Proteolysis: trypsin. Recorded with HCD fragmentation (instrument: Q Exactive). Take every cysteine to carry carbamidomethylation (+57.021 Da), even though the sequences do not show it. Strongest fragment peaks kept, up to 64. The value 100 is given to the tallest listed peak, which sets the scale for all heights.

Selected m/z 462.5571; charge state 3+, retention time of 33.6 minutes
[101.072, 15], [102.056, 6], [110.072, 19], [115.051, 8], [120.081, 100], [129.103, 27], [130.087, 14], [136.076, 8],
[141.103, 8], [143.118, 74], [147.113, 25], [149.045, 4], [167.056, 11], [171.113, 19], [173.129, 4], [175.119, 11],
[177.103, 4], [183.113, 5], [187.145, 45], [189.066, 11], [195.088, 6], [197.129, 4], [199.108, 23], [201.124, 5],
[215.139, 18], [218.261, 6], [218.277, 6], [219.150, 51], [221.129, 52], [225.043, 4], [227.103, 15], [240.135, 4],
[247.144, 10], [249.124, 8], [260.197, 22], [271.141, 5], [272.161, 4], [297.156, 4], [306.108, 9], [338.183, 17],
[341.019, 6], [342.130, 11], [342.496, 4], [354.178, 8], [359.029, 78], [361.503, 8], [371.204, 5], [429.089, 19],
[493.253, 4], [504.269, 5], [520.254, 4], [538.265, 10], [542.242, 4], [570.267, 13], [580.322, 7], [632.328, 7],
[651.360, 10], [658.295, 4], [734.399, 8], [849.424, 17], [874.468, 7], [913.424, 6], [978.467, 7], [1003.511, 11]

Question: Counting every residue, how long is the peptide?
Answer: 10 residues in total.

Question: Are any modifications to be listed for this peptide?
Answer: Yes. Modification list: oxidation on M6 and a diglycine remnant of ubiquitin on K8.

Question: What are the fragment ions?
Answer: y1 = 175.119, y2 = 338.183, y3 = 580.322, y4 = 651.360, y6 = 913.424, y8^2+ = 570.267, b2 = 247.144, y5-64 = 734.399, y6-64 = 849.424, y7-64 = 978.467, y8-64^2+ = 538.265, a2 = 219.150, internal PED = 342.130, E immonium = 102.056, F immonium = 120.081, Y immonium = 136.076

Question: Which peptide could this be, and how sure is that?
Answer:
1. VFPEDM(+15.99)AK(+114.04)YR | almost certain, 99%

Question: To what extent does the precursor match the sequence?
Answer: The deviation from the calculated m/z of 462.5555 is +3.6 ppm.

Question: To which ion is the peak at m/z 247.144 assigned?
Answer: m/z 247.144 is assigned as b2, that is, the first 2 residues (VF), charge 1+.

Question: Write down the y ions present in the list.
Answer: y1, y2, y3, y4, y6 and y8.

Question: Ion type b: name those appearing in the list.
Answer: b2.